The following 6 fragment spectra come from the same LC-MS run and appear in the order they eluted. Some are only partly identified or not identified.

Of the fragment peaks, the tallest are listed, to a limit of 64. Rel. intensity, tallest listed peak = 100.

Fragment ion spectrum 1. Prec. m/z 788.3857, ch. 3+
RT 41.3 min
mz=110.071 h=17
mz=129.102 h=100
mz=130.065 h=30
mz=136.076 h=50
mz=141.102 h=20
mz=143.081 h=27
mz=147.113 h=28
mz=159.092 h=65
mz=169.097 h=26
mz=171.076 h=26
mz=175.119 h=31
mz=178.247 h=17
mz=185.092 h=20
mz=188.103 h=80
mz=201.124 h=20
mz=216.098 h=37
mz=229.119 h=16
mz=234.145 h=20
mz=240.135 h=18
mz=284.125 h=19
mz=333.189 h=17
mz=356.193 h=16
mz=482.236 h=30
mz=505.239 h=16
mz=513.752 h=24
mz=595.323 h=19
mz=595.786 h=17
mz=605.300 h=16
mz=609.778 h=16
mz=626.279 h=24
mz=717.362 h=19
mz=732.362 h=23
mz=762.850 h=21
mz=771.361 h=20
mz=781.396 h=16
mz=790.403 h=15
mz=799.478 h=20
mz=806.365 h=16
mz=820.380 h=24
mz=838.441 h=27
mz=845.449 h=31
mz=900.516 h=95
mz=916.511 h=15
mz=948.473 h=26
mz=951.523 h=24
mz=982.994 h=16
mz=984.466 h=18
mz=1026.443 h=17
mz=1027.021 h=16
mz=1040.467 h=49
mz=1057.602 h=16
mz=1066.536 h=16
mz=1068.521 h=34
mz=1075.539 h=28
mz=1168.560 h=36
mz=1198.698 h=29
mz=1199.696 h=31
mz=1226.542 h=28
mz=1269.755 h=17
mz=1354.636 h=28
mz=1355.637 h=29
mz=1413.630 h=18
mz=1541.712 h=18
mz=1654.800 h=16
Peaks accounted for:
imm Y 136.076
imm W 159.092
y1 175.119
y7 820.380
b8 838.441
b9 951.523
y9 1040.467
y10 1226.542
Matches: {"KIDPAANQIWWGYGTE[Methyl]TENR": 0.20, "KIDPAANQIWWGYGTETE[Methyl]NR": 0.20, "anything else": 0.60}
Positional isomers that this scan does not fully resolve.

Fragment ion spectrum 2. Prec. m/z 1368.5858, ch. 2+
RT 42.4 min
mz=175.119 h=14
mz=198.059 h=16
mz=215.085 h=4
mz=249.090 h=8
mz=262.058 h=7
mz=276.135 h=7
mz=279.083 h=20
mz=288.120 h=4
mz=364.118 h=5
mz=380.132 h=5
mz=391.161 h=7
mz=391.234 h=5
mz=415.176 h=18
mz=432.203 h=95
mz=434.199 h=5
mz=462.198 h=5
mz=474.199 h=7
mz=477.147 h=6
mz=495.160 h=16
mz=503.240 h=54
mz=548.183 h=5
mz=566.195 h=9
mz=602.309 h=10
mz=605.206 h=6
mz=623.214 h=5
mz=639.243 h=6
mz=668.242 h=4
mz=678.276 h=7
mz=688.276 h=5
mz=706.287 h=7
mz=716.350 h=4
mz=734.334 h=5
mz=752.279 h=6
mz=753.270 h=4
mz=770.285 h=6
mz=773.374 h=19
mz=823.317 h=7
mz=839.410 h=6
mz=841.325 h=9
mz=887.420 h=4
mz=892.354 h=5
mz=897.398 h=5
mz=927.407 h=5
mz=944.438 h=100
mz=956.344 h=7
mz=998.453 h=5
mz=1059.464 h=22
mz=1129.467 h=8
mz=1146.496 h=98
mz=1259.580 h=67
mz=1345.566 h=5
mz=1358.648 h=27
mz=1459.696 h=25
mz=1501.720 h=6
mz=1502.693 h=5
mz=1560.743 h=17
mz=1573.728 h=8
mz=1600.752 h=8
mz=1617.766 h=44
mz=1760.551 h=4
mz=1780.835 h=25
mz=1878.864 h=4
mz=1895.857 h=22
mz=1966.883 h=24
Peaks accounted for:
y1 175.119
b2-CH4SO 215.085
internal M[Oxidation]T 249.090
internal GFA 276.135
b2 279.083
internal M[Oxidation]TD 364.118
b3 380.132
internal GFAD 391.161
y3-NH3 415.176
y3 432.203
b4-H2O 477.147
b4 495.160
y4 503.240
y5 602.309
y6 716.350
y7 773.374
y8 887.420
y9-NH3 927.407
y9 944.438
y10 1059.464
y11-NH3 1129.467
y11 1146.496
y12 1259.580
y13 1358.648
y15 1573.728
Matches: {"MM[Oxidation]TDGGFADYGTNVISDGNGNVAPC[Carbamidomethyl]R as its M+1 isotope": 0.90}
Molecular formula: C111H171N33O42S3 | Monoisotopic mass: 2734.1422 Da

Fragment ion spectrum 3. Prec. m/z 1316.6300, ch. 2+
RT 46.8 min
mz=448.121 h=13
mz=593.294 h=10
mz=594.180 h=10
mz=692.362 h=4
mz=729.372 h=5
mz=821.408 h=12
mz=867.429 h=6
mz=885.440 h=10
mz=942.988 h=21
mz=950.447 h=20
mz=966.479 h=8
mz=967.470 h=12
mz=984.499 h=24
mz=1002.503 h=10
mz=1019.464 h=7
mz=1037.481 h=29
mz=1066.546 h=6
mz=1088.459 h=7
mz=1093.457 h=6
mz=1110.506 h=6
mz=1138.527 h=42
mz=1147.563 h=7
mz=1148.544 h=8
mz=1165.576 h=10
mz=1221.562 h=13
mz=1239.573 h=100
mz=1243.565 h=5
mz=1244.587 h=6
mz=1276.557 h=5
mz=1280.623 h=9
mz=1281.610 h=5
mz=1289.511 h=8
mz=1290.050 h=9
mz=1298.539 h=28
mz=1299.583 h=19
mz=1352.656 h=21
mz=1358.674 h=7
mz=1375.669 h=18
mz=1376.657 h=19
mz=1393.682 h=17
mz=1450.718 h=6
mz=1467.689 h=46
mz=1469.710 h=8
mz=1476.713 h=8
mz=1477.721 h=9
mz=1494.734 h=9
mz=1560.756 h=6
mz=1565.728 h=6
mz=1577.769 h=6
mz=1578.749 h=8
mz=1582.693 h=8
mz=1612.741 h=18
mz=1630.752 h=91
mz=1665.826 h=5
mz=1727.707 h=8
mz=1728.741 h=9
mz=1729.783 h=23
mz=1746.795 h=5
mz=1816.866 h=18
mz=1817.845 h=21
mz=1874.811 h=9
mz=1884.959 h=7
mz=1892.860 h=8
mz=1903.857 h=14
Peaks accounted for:
y4 593.294
y5 692.362
b7 729.372
y6 821.408
b9-H2O 885.440
y7 950.447
b10-H2O 984.499
b10 1002.503
y8-H2O 1019.464
y8 1037.481
y19++ 1110.506
y9 1138.527
b11-H2O 1147.563
b11-NH3 1148.544
b11 1165.576
y10-H2O 1221.562
y10 1239.573
y11 1352.656
b13-H2O 1375.669
b13-NH3 1376.657
b13 1393.682
y12 1467.689
b14-H2O 1476.713
b14-NH3 1477.721
b14 1494.734
b15-H2O 1577.769
b15-NH3 1578.749
y13-H2O 1612.741
y13 1630.752
y15 1816.866
y16 1903.857
Matches: {"VVDVTTNSSVYDITTSEEVDW[Dioxidation]LK": 0.85, "anything else": 0.15}
Molecular formula: C114H178N26O45 | Monoisotopic mass: 2631.2439 Da

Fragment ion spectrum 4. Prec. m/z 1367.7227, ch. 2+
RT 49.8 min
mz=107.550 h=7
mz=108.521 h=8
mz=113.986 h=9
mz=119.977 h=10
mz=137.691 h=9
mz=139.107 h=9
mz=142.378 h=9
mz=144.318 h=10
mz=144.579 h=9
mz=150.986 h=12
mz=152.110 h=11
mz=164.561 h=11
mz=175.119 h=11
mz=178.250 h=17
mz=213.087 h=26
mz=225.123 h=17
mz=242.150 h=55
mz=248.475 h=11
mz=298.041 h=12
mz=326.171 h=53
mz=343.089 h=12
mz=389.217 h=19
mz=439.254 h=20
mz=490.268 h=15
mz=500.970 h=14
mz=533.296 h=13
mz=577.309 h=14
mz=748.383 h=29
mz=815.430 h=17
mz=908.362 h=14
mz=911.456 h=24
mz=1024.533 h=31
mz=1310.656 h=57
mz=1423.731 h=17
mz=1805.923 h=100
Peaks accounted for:
internal PD 213.087
b2-NH3 225.123
b2 242.150
internal PDL 326.171
b3 389.217
internal PDLL 439.254
b4 490.268
y4 533.296
y6 748.383
b7 815.430
y7 911.456
y8 1024.533
y11 1310.656
y12 1423.731
y16 1805.923
Matches: {"IQFTPDLLPADVIGTQIYSQKEEK as its M+1 isotope": 0.90}
Molecular formula: C124H197N29O40 | Monoisotopic mass: 2732.4273 Da

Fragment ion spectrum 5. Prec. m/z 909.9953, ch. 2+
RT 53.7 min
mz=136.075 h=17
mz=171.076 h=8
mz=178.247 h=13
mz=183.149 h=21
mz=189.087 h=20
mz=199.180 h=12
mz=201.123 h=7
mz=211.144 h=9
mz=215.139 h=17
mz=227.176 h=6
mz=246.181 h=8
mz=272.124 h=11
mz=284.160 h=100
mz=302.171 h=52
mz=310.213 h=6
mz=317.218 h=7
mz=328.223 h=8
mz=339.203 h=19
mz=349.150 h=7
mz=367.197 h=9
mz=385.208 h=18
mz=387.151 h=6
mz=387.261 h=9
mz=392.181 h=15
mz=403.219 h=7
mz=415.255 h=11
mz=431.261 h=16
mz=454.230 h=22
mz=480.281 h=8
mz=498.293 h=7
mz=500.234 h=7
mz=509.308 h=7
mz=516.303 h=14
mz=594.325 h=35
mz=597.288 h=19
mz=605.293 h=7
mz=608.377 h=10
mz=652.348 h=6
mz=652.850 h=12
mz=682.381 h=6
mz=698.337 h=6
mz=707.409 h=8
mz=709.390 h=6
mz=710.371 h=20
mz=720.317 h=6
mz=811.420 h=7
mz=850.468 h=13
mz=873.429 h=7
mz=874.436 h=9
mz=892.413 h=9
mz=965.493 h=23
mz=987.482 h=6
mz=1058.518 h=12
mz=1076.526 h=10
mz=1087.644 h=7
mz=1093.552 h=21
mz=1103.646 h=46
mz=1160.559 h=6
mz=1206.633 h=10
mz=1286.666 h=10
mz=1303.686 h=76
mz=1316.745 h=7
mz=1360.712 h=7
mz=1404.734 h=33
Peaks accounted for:
imm Y 136.075
b2-H2O 171.076
internal PI-CO 183.149
b2 189.087
internal LI-CO 199.180
internal SL 201.123
internal PI 211.144
internal IT 215.139
internal LI 227.176
y2 246.181
b3-H2O 284.160
b3 302.171
internal LIT-H2O 310.213
y3 317.218
internal LIT 328.223
internal PIQ 339.203
internal YNA 349.150
internal QDE[Methyl] 387.151
a4 387.261
b4 415.255
y4 431.261
internal PIQD 454.230
b5-H2O 498.293
internal IQDE[Methyl] 500.234
b5 516.303
y5 594.325
internal PIQDE[Methyl] 597.288
y11++ 652.348
y6 707.409
internal PIQDE[Methyl]I 710.371
y7 850.468
y8 965.493
y9-NH3 1076.526
y9 1093.552
y10 1206.633
y11-NH3 1286.666
y11 1303.686
y12 1404.734
Matches: {"TSLITPIQDE[Methyl]IYNAVK": 0.90}
Molecular formula: C82H135N19O27 | Monoisotopic mass: 1817.9775 Da

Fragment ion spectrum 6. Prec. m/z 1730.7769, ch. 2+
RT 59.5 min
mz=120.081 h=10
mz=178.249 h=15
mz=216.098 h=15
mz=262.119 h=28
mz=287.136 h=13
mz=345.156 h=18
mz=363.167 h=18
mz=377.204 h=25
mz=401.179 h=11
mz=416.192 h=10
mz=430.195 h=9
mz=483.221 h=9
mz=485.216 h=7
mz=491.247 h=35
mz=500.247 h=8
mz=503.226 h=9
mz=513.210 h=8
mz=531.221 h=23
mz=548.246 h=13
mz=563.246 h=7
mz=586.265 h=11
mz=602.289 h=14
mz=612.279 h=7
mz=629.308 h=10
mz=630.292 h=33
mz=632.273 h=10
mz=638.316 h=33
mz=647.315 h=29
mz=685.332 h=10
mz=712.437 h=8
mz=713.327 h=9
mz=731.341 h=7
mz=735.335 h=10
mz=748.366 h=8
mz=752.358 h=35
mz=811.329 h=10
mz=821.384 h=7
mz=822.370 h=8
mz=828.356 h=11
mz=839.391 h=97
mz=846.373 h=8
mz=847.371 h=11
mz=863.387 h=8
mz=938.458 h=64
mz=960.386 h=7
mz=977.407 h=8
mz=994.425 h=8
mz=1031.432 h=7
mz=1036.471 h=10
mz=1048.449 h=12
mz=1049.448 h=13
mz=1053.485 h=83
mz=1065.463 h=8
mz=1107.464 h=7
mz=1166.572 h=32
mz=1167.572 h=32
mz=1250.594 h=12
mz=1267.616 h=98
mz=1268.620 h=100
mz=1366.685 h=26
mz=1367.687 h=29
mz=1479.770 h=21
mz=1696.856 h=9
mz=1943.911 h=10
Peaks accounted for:
imm F 120.081
internal NT 216.098
b2 262.119
internal NTA 287.136
b3-H2O 345.156
b3 363.167
y3 377.204
internal NTAN 401.179
b4-H2O 416.192
internal NVTD 430.195
y4 491.247
b5-NH3 531.221
b5 548.246
b6-H2O 629.308
b6-NH3 630.292
y5 638.316
b6 647.315
b7-NH3 731.341
y6-NH3 735.335
b7 748.366
y6 752.358
y7-H2O 821.384
y7-NH3 822.370
y7 839.391
b8 863.387
y8 938.458
b9-NH3 977.407
b9 994.425
b10-NH3 1048.449
b10-NH3 M+1 1049.448
y9 1053.485
b10 1065.463
y10 1166.572
y10 M+1 1167.572
y11-NH3 1250.594
y11 1267.616
y11 M+1 1268.620
y12 1366.685
y12 M+1 1367.687
y13 1479.770
Matches: {"FNTANVTDMASMFSSC[Carbamidomethyl]SELVTLDVSNFNTEK as its M+1 isotope": 0.98}
Molecular formula: C146H227N37O54S3 | Monoisotopic mass: 3458.5316 Da

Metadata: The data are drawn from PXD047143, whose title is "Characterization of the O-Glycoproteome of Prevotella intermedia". Source organism: Prevotella intermedia ATCC 25611 = DSM 20706. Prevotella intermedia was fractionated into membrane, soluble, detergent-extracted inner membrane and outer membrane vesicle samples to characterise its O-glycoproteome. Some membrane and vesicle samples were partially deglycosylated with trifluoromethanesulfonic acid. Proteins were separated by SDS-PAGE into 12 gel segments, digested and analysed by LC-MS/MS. Recorded for this sample: strain: ATCC 25611. The digestion used trypsin. Mass spectrometer used: Orbitrap Fusion Lumos.